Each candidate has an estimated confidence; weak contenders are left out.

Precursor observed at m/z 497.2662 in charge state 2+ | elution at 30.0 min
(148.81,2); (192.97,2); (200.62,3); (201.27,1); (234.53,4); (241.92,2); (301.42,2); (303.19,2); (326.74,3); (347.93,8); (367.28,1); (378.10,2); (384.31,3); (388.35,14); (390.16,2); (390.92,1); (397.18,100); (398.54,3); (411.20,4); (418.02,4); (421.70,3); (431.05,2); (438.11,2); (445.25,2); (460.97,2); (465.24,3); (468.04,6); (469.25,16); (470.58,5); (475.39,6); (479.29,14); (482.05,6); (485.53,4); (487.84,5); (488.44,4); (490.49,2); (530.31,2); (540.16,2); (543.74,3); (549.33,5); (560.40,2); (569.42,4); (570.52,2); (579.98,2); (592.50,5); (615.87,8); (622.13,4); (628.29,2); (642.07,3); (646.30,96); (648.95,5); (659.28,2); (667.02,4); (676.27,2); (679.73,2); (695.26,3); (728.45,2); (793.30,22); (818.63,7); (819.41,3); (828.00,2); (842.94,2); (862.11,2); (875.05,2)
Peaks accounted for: 549.33: y5 | 646.30: y6 | 793.30: y7 | 397.18: y7^2 | 347.93: b3
Hits: {"SLM[Oxidation]PFGGIR": "99%"}
Modifications: oxidation on M3; Precursor mass error: +6.5 ppm; Explained intensity: 52%; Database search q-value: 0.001; Source protein: Formate acetyltransferase (C8U37_10827, A0A2T5IKY9); Protein positions: 101-109; Species: Trichococcus patagoniensis

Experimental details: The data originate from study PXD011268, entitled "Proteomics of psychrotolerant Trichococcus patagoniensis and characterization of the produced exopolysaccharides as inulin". Taxonomy: Trichococcus patagoniensis. Sample details: strain: DSM 18806T; material: cells; treatment: growth at 0 °C; extract: French press lysate, in-gel tryptic digest; fraction: gel slice b. The proteins were cleaved with trypsin. Instrument: LTQ Orbitrap (fragmentation by CID). Expect fragment mass errors of up to 0.5 m/z.